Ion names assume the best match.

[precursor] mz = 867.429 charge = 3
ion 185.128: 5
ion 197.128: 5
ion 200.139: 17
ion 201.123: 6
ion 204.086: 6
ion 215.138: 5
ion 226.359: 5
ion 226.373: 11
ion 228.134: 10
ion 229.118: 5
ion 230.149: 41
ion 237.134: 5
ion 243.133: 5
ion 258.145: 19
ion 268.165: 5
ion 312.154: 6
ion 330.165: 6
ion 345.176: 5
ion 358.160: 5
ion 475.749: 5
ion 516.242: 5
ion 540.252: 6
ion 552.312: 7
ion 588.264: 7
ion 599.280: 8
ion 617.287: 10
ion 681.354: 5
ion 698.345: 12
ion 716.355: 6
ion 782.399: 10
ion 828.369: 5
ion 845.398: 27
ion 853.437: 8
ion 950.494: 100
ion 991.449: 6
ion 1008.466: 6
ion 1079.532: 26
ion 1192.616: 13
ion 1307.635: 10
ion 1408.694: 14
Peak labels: y4 552.312; y5 681.354; y6 782.399; y7 853.437; y8 950.494; y8^2+ 475.749; y9 1079.532; y10 1192.616; y11 1307.635; y12 1408.694; b2 258.145; b3 345.176; b5 516.242; b6 617.287; b7 716.355; b8 845.398; b9 1008.466; b6-H2O 599.280; b7-H2O 698.345; b8-NH3 828.369; a2 230.149; internal AL 185.128; internal LT-H2O 197.128; internal TV 201.123; internal LT 215.138; internal VE 229.118; internal LE 243.133; internal TVE-H2O 312.154; internal TVE 330.165; internal DLE 358.160
Candidate: [+57.0215]-TVSGNTVEYALTDLEPATEYTLR (0.60)
Measured neutral mass: 2599.265 Da

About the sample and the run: Species of origin: Homo sapiens. Sample details: material: Achilles tendon biopsy; clinical group: acute Achilles tendon rupture; method: C18 nanoLC, Q Exactive HF, data-dependent HCD. The peptides come from proteins digested with trypsin. Which fragmentation method? HCD.